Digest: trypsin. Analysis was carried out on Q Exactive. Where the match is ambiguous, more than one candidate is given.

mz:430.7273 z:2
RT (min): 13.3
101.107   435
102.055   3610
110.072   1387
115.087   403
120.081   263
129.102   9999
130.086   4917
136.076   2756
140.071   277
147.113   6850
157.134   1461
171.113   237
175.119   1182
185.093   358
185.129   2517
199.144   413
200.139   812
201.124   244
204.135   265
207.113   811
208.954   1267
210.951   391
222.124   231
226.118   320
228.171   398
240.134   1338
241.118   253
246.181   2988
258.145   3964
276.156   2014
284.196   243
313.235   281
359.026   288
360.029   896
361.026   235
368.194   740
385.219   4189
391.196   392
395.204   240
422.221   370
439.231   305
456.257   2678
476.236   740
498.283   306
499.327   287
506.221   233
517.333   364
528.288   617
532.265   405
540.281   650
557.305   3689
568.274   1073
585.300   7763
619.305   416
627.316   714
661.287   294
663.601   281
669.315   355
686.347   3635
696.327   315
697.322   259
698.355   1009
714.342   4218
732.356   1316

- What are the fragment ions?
  147.11 y1, 276.16 y2, 476.24 y4, 385.22 b3, 456.26 b4, 585.30 b5, 714.34 b6, 129.10 y1-H2O, 130.09 y1-NH3, 258.15 y2-H2O, 368.19 b3-NH3, 439.23 b4-NH3, 568.27 b5-NH3, 696.33 b6-H2O, 697.32 b6-NH3, 557.31 a5, 686.35 a6, 101.11 imm K, 102.06 imm E

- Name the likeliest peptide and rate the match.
  RLDAEEK
Reliability: 0.95